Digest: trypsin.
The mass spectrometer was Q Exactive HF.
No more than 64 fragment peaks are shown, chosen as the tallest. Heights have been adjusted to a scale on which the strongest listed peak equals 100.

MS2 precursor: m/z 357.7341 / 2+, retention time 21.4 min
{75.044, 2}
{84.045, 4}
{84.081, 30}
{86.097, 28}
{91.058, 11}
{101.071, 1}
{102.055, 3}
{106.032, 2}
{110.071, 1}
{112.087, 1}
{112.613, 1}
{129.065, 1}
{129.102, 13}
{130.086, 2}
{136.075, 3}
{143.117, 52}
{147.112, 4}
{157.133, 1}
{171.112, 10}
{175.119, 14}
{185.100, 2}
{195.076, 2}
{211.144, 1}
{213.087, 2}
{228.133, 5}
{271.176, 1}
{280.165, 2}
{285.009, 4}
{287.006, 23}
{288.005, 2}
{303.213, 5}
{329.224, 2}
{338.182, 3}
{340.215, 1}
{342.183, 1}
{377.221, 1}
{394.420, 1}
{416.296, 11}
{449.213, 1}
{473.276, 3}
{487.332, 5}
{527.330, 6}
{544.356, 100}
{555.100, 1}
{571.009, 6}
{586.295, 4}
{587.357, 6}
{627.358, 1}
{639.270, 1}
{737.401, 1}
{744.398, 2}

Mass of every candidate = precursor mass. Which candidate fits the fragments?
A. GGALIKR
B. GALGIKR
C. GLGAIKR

C fits best. Looking at matched b and y ions, we get 4 for A, 5 for B and 8 for C.

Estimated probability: 99%
Ion assignments:
m/z 544.356: y5
m/z 143.117: a2
m/z 84.081: Imm-K-NH3
m/z 86.097: Imm-L/I
m/z 175.119: y1
m/z 416.296: y3
m/z 171.112: b2
m/z 527.330: y5-NH3
m/z 487.332: y4
m/z 228.133: b3
m/z 303.213: y2
m/z 329.224: y6 2+
m/z 101.071: int(GA-CO)
m/z 112.087: Imm-R-NH3
m/z 129.065: int(GA)